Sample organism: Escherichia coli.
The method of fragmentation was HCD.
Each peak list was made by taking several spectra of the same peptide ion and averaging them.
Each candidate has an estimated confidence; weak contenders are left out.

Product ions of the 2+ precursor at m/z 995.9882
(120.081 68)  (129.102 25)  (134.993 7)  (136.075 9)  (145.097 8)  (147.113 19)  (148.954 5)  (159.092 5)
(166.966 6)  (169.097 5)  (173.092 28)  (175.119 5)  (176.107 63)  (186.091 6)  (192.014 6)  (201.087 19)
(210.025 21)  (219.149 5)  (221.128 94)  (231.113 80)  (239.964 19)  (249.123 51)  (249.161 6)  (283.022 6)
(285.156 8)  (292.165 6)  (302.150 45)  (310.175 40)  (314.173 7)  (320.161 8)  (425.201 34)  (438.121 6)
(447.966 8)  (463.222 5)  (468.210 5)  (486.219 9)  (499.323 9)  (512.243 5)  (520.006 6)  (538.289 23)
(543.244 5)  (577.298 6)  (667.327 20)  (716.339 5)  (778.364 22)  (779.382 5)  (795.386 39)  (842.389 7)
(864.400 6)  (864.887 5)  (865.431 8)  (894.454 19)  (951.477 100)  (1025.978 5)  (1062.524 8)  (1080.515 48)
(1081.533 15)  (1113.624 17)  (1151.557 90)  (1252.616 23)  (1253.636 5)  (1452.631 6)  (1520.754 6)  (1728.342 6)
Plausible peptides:
* KFC(+57.02)RFTAEGVQEIDYK, 98%
Modified residues: carbamidomethylation on C3
Formula: C89H135N23O27S
Theoretical neutral mass: 1989.9618 Da
Share of listed intensity explained: 72%
Source protein: Small ribosomal subunit protein bS18 (rpsR, P0A7T7)
Protein positions: 9-24
Order not fixed by the main ion series: K1-T6
Fragment matches: 120.081 is immonium F; 129.102 is y1-18; 136.075 is immonium Y; 145.097 is int. TA-28; 147.113 is y1; 173.092 is int. TA; 201.087 is int. AE; 221.128 is int. FT-28; 231.113 is int. FT-18; 249.123 is int. FT; 285.156 is int. GVQ; 292.165 is y2-18; 302.150 is int. FTA-18; 310.175 is y2; 320.161 is int. FTA; 425.201 is y3; 486.219 is int. QEID; 512.243 is b8-17(2+); 538.289 is y4; 667.327 is y5; 795.386 is y6; 894.454 is y7; 951.477 is y8; 1080.515 is y9; 1081.533 is y9 isotope; 1151.557 is y10